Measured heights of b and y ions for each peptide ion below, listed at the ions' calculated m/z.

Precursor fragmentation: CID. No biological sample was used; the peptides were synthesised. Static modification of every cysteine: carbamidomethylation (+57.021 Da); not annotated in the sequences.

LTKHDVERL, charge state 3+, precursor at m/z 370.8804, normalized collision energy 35
215.1390	12	b2
240.6501	4	b4^2
258.6606	5	y4^2
288.2030	3	y2
298.1635	25	b5^2
316.1741	5	y5^2
343.2340	2	b3
347.6978	10	b6^2
384.7036	34	y6^2
417.2456	27	y3
448.7511	48	y7^2
480.2929	5	b4
490.2696	8	b8^2
499.2749	100	y8^2
516.3140	21	y4
595.3198	5	b5
631.3409	9	y5
768.3999	11	y6

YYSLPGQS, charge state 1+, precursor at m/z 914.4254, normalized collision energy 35
388.1827	100	y4
501.2667	5	y5
588.2988	5	y6
681.3243	3	b6
809.3828	19	b7

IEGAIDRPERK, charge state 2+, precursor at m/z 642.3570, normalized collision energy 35
243.1339	2	b2
300.1554	4	b3
303.2139	16	y2
343.2088	37	y5^2
371.1925	6	b4
400.7223	1	y6^2
457.2643	69	y7^2
484.2766	4	b5
492.7829	2	y8^2
521.2936	100	y9^2
529.3093	15	y4
569.3042	56	b10^2
585.8149	5	y10^2
599.3035	35	b6
685.4104	32	y5
755.4046	14	b7
913.5214	3	y7
981.5000	21	b9

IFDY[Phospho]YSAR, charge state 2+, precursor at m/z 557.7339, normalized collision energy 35
175.1190	2	y1
246.1561	3	y2
261.1598	16	b2
333.1881	6	y3
376.1867	5	b3
427.6577	2	y6^2
496.2514	12	y4
501.1919	33	y7^2
619.2164	7	b4
739.2811	12	y5
782.2797	2	b5
854.3080	100	y6
869.3117	2	b6
940.3488	2	b7
1001.3765	11	y7

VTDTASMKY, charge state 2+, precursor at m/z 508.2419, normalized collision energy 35
182.0812	39	y1
201.1234	25	b2
310.1761	10	y2
316.1503	10	b3
408.1838	3	y7^2
417.1980	39	b4
441.2166	12	y3
458.7077	10	y8^2
488.2351	20	b5
528.2487	32	y4
575.2672	3	b6
599.2858	20	y5
700.3334	17	y6
706.3076	27	b7
815.3604	100	y7
834.4026	64	b8
916.4081	22	y8

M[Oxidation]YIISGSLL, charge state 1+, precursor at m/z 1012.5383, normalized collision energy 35
311.1060	5	b2
424.1901	19	b3
476.2715	3	y5
537.2741	16	b4
589.3555	19	y6
624.3062	7	b5
681.3276	12	b6
702.4396	9	y7
768.3597	29	b7
865.5029	17	y8
881.4437	100	b8

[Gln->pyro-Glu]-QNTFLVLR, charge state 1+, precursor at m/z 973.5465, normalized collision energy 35
288.2030	2	y2
327.1299	18	b3
387.2714	2	y3
474.1983	100	b4
500.3555	4	y4
587.2824	77	b5
647.4239	9	y5
686.3508	28	b6
748.4716	12	y6
799.4349	3	b7
862.5145	2	y7

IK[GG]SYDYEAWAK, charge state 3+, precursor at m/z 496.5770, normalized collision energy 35
147.1128	2	y1
218.1499	6	y2
238.1368	1	y4^2
302.6581	6	y5^2
303.6659	1	b4^2
356.2292	7	b2
361.1794	22	b5^2
384.1898	44	y6^2
404.2292	19	y3
441.7032	6	y7^2
443.2613	70	b3
475.2664	100	y4
507.2324	30	b7^2
542.7509	15	b8^2
566.7509	6	y9^2
604.3090	62	y5
606.3246	11	b4
635.7906	4	b9^2
671.3091	8	b10^2
687.8199	3	y10^2
721.3515	40	b5
767.3723	13	y6
882.3992	2	y7
884.4149	12	b6

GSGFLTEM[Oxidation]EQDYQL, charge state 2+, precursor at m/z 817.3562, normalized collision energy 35
260.1605	14	y2
423.2238	14	y3
462.2347	50	b5
538.2507	14	y4
563.2824	21	b6
666.3093	14	y5
692.3250	36	b7
795.3519	100	y6
839.3604	14	b8
942.3873	14	y7
968.4030	29	b9
1071.4299	21	y8
1096.4615	43	b10
1172.4775	29	y9
1211.4885	79	b11
1285.5616	14	y10
1374.5519	64	b12

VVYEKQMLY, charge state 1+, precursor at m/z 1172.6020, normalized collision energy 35
491.2500	6	b4
554.2643	1	y4
619.3450	8	b5
682.3593	7	y5
747.4036	22	b6
811.4019	4	y6
878.4440	31	b7
974.4652	16	y7
991.5281	100	b8

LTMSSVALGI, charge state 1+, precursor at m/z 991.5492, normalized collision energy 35
373.2445	4	y4
433.2115	4	b4
472.3130	7	y5
559.3450	15	y6
619.3120	26	b6
646.3770	2	y7
690.3491	28	b7
777.4175	9	y8
803.4332	87	b8
860.4546	100	b9
878.4652	26	y9